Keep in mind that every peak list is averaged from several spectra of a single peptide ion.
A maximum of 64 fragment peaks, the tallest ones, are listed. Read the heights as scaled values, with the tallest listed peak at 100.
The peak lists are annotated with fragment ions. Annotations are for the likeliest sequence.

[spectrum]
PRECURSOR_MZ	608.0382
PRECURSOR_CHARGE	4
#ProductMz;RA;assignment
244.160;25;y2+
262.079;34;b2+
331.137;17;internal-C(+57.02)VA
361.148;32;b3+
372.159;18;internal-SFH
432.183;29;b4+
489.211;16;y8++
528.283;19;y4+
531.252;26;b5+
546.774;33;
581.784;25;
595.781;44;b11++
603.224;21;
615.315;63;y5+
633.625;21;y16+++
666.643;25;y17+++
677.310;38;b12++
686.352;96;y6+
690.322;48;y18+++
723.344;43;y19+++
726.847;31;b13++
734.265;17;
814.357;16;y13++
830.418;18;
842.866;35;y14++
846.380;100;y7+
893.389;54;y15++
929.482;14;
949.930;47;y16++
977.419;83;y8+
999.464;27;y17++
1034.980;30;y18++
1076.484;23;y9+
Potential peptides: {"TC(+57.02)VAVLTGHNHYVMC(+57.02)ASFHPK": "99%"}
Molecular formula: C106H161N31O29S3; Monoisotopic mass: 2428.1239 Da

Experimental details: Source organism: Zea mays. Fragmentation = CID.